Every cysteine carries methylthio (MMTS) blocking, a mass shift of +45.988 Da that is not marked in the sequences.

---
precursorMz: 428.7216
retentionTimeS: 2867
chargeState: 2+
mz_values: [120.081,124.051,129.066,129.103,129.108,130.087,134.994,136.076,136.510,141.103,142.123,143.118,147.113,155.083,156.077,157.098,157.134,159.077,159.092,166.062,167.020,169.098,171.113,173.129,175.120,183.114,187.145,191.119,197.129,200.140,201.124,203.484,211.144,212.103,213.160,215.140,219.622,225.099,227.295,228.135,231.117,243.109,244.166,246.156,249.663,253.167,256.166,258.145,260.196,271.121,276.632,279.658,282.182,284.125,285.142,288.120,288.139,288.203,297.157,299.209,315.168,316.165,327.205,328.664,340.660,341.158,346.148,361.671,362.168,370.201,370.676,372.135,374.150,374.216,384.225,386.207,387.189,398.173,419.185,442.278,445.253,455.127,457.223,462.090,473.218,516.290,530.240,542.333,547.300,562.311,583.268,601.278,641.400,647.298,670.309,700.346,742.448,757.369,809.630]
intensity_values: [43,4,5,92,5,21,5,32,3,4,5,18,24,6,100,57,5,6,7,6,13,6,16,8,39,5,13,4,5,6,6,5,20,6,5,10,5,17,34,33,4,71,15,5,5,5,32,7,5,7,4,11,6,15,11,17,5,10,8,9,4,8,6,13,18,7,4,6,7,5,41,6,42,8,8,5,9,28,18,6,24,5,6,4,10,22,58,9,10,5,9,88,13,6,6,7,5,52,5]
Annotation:
m/z 156.077: y1
m/z 129.103: a2
m/z 601.278: y6
m/z 243.109: y2
m/z 530.240: y5
m/z 157.098: b2
m/z 757.369: y8
m/z 374.150: y3
m/z 228.135: internal GVA
m/z 256.166: b3
m/z 143.118: internal VA-CO
m/z 225.099: y2-H2O
m/z 171.113: internal VA
m/z 473.218: y4
m/z 299.209: a4
m/z 583.268: y6-H2O
m/z 384.225: b5
m/z 700.346: y7
m/z 327.205: b4
m/z 288.139: internal GVM
m/z 129.066: internal AG
m/z 231.117: internal VM
Hits:
1. VGVAGVMSH | secure
PTMs: none
Bonds covered: 8 of 8
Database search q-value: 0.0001
Precursor neutral mass: 855.429 Da
Order not fixed by the main ion series: none

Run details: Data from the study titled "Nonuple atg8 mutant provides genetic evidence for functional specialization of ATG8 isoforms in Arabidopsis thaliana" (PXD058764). The sample derives from Arabidopsis thaliana. Recorded for this sample: strain: Col-0; material: seedlings, 7-day-old; extract: streptavidin pull-down of biotinylated proteins, on-bead trypsin digest. The peptides result from digestion with trypsin. Precursors were fragmented using HCD; instrument: Orbitrap Exploris 480.